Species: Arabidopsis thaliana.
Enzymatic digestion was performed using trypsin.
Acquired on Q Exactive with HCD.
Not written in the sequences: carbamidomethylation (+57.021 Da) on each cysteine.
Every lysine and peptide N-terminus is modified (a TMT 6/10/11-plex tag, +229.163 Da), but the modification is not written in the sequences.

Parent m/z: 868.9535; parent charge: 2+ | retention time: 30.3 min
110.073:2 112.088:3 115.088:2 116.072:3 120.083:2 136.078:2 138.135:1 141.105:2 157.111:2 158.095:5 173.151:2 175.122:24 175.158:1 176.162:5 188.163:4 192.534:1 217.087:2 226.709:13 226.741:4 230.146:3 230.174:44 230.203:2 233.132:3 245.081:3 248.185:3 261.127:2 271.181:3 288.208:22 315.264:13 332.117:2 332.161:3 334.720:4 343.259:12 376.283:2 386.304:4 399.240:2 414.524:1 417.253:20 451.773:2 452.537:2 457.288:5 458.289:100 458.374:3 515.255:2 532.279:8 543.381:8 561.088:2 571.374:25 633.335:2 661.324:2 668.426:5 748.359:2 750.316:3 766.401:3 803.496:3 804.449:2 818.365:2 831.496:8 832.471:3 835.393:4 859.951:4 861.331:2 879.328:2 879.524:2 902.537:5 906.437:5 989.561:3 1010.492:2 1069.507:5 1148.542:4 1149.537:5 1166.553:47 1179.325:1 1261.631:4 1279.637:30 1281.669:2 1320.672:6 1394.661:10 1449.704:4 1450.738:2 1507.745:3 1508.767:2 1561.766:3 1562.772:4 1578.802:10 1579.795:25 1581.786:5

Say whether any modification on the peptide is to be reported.
No, none to report.

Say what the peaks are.
175.122 y1 +R | 288.208 y2 +L | 417.253 y3 +E | 532.279 y4 +D | 661.324 y5 +E | 748.359 y6 +S | 835.393 y7 +S | 906.437 y8 +A | 1069.507 y9 +Y | 1166.553 y10 +P | 1279.637 y11 +I | 1394.661 y12 +D | 343.259 b1 +I | 458.289 b2 +D | 571.374 b3 +I | 668.426 b4 +P | 831.496 b5 +Y | 902.537 b6 +A | 989.561 b7 +S | 1320.672 b10 +SED | 1449.704 b11 +E | 157.111 y1-H2O | 158.095 y1-NH3 | 271.181 y2-NH3 | 399.240 y3-H2O | 515.255 y4-NH3 | 818.365 y7-NH3 | 1148.542 y10-H2O | 1149.537 y10-NH3 | 1261.631 y11-H2O | 315.264 a1 | 543.381 a3 | 803.496 a5 | 859.951 parent-H2O^2+ | 217.087 int SE | 233.132 int PY-CO | 245.081 int ED | 261.127 int PY | 332.117 int SED | 332.161 int PYA | 112.088 imm(R-NH3) | 136.078 imm(Y) | 230.174 tag ion

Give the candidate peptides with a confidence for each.
IDIPYASSEDELR
Confidence in the match: 99%
Alternatives: none in contention

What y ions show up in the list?
y1, y2, y3, y4, y5, y6, y7, y8, y9, y10, y11 and y12.

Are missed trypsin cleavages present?
None were missed.

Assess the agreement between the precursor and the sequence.
Calc. m/z 868.9488, error +5.4 ppm.

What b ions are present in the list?
b1, b2, b3, b4, b5, b6, b7, b10 and b11.